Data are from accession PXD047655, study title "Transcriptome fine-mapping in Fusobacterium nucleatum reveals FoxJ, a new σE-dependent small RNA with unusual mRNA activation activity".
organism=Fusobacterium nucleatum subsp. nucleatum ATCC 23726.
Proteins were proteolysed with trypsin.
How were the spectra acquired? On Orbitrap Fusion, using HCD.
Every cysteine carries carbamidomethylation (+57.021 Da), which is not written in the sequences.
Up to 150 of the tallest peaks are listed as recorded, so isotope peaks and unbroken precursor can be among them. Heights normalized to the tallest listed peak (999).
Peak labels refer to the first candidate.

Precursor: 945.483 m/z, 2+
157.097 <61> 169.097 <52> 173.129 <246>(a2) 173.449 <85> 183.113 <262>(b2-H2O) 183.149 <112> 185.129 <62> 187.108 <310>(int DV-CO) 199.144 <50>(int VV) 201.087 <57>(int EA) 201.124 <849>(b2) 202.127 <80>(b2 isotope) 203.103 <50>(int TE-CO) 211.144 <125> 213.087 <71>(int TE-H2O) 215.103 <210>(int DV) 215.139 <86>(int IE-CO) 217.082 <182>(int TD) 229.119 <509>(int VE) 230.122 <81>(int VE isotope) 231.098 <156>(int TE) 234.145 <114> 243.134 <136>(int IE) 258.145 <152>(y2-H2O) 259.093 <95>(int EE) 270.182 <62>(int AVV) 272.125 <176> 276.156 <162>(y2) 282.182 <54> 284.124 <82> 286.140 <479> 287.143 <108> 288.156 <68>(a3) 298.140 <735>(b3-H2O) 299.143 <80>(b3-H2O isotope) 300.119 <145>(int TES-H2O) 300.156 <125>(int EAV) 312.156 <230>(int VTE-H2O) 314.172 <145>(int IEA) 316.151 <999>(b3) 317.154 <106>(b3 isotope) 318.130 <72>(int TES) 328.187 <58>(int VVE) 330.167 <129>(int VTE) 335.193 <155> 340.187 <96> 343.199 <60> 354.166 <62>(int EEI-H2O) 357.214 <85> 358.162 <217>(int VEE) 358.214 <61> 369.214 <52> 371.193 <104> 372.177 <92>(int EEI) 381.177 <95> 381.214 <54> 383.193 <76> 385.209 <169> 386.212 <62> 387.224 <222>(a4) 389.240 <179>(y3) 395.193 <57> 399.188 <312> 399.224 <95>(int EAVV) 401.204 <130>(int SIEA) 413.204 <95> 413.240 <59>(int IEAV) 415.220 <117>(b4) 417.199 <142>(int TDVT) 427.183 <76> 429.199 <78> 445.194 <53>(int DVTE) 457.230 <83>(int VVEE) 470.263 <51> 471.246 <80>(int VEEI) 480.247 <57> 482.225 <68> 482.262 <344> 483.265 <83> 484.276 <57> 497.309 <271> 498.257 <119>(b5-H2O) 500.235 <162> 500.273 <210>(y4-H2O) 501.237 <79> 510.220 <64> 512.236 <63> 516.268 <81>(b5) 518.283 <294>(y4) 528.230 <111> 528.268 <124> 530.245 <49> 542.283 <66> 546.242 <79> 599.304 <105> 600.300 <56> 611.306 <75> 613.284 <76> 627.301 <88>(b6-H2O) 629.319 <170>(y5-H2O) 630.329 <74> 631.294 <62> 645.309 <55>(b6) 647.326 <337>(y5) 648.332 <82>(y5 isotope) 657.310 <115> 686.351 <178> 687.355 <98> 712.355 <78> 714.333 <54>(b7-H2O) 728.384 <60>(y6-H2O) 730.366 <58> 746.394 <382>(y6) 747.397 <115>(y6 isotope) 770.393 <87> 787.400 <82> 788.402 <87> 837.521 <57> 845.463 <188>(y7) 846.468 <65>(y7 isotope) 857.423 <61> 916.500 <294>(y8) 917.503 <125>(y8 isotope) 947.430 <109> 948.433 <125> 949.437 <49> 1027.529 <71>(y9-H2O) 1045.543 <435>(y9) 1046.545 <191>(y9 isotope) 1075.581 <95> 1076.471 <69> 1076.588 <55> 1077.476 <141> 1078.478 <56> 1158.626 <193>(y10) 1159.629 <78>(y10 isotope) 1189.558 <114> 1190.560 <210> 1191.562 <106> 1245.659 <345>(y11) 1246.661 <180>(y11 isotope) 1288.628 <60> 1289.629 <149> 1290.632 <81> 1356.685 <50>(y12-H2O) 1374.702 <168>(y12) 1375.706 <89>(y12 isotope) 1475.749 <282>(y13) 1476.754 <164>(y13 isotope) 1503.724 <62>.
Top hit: VTDVTESIEAVVEEIEK
Reliability: firm
Modifications: none
Matched intensity: 63%
Bond coverage: 14 of 16
Protein match: tRNA (guanine-N(1)-)-methyltransferase C-terminal domain-containing protein (HMPREF0397_2116, D5RFY1)
Protein positions: 84-100
Organism: Fusobacterium nucleatum
Precursor neutral mass: 1888.951 Da
Order not fixed by the main ion series: V1-T2, E16-K17